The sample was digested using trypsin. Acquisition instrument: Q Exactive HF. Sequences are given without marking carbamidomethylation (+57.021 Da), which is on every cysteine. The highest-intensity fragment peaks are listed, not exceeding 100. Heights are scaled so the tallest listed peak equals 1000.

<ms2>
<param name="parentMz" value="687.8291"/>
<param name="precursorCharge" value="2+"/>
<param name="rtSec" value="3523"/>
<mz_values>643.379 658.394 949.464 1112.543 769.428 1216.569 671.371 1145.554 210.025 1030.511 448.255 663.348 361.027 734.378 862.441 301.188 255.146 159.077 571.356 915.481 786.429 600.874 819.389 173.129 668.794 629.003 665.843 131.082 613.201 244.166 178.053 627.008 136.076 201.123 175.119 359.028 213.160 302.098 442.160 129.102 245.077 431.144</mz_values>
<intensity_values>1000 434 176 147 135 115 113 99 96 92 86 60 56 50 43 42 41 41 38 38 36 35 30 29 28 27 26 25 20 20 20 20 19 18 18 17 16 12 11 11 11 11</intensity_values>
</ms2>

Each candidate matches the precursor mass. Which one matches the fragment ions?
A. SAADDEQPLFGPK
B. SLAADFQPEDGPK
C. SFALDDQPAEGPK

Option: A; peptide: SAADDEQPLFGPK.

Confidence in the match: 0.99
Peak assignments: 244.166 = y2 | 301.188 = y3 | 448.255 = y4 | 658.394 = y6 | 915.481 = y8 | 1030.511 = y9 | 1145.554 = y10 | 1216.569 = y11 | 159.077 = b2 | 129.102 = y1-H2O | 769.428 = y7-NH3 | 442.160 = b5-H2O | 131.082 = a2 | 302.098 = int(ADD) | 431.144 = int(ADDE)